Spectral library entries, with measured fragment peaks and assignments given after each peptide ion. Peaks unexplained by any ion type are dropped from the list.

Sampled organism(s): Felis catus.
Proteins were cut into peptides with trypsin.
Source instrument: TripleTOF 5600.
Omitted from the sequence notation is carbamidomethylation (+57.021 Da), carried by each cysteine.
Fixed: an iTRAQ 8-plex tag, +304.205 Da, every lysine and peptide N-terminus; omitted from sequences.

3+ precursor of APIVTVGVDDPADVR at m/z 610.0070
158.09	7	y1-NH3
169.10	5	int(PA)
173.13	10	int(VT-CO)
175.12	24	y1
183.11	8	int(VT-H2O)
183.15	7	int(PI-CO)
201.12	7	int(VT)
211.15	5	int(PI)
257.16	4	y2-NH3
258.14	4	int(TVG)
274.19	71	y2
284.12	13	int(DPA)
305.21	11	whole tag
348.25	6	a1
376.25	100	b1
473.30	7	b2
540.27	7	y5-NH3
557.31	73	y5
558.40	5	a3
586.39	37	b3
672.33	7	y6
685.45	13	b4
768.49	12	b5-H2O
786.51	5	b5
787.36	7	y7
886.44	6	y8
943.45	12	y9
Reliability: 0.99

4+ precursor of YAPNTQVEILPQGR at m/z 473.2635
136.08	26	imm(Y)
158.09	13	y1-NH3
175.12	36	y1
215.11	7	y2-NH3
232.14	8	y2
305.22	34	whole tag
313.15	9	int(PNT)
440.23	15	y4-NH3
440.28	25	a1
457.25	10	y4
468.28	100	b1
539.31	30	b2
683.42	8	y6
750.40	7	b4
812.48	6	y7
979.52	6	b6
Reliability: 0.99

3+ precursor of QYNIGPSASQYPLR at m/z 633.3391
127.09	9	int(GP-CO)
136.08	39	imm(Y)
155.08	7	int(GP)
158.09	7	y1-NH3
167.08	8	int(PS-H2O)
175.12	34	y1
183.15	7	int(PL-CO)
185.09	7	int(PS)
211.15	5	int(PL)
271.18	5	y2-NH3
305.21	20	whole tag
368.23	27	y3-NH3
385.26	20	y3
405.28	9	a1
433.27	95	b1
548.31	23	y4
568.34	14	a2
596.34	23	b2
676.38	13	y5
682.38	6	a3
710.37	100	b3
763.41	35	y6
823.45	13	b4
834.46	28	y7
880.47	12	b5
921.48	29	y8
1018.53	29	y9
1075.54	23	y10
Reliability: 0.99

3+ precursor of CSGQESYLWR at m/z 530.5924
133.04	16	imm(C(cam))
136.08	100	imm(Y)
158.09	23	y1-NH3
159.09	32	imm(W)
175.12	93	y1
305.21	86	whole tag
344.17	42	y2-NH3
361.20	64	y2
437.24	13	a1
465.24	69	b1
474.28	53	y3
524.28	16	a2
637.34	39	y4
724.37	83	y5
853.41	49	y6
Reliability: 0.99

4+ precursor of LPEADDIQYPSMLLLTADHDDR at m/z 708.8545
110.07	7	imm(H)
136.08	28	imm(Y)
157.10	7	int(PS-CO)
175.12	25	y1
185.09	13	int(PS)
199.11	8	int(PE-CO)
227.10	11	int(PE)
253.09	5	int(DH)
290.15	24	y2
298.14	11	int(PEA)
305.21	16	whole tag
316.13	16	int(PSM)
390.30	10	a1
413.17	8	int(PEAD)
418.29	100	b1
429.22	14	int(PSML)
528.19	16	int(PEADD)
542.23	24	y4
644.39	5	b3
728.31	6	y6
942.41	16	y8
945.47	27	b6
1055.51	13	y9
1168.60	7	y10
1483.73	6	y13
Reliability: 0.99